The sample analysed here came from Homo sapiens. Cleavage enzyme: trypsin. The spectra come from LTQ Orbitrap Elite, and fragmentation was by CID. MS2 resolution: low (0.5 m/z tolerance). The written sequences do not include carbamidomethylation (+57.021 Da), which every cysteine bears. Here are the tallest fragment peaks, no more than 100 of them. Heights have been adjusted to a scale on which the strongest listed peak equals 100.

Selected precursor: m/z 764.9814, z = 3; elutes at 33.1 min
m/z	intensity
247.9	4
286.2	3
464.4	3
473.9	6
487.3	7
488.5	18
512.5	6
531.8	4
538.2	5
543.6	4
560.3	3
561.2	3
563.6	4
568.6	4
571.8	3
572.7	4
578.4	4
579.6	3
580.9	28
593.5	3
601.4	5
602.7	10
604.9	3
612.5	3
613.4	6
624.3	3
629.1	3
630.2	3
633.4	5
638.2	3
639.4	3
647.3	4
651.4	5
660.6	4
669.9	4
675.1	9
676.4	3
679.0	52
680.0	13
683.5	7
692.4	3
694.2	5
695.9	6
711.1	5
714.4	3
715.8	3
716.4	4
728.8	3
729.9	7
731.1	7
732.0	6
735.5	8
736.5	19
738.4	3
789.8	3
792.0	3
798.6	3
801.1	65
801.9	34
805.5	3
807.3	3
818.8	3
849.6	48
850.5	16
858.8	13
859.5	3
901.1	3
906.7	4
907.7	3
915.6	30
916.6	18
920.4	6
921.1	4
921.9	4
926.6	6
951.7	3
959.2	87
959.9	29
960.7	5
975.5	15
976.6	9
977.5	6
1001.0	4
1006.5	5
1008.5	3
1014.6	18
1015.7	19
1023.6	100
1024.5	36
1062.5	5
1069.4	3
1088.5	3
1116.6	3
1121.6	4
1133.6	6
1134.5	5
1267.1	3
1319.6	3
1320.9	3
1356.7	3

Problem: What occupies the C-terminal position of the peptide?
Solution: K, that is, lysine.

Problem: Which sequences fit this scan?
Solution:
1. SCESNS[Formyl]PFPVHPGTAECCTK [0.90]

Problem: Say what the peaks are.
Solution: 580.9 (y10²⁺); 1356.7 (y12); 679.0 (y12²⁺); 801.1 (y14²⁺); 858.8 (y15²⁺); 915.6 (y16²⁺); 959.2 (y17²⁺); 1133.6 (b10); 849.6 (y15-H2O²⁺); 675.1 (b6-H2O or b12-H2O²⁺); 1014.6 (b18-H2O²⁺ or y18-H2O²⁺); 1023.6 (y18²⁺ or b18²⁺); 1134.5 (b10 M+1)

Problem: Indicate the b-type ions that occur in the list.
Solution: b10.

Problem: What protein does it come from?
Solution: Vitamin D-binding protein (GC, P02774), residues 95 to 114.

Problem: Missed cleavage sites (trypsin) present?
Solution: Missed cleavages: none.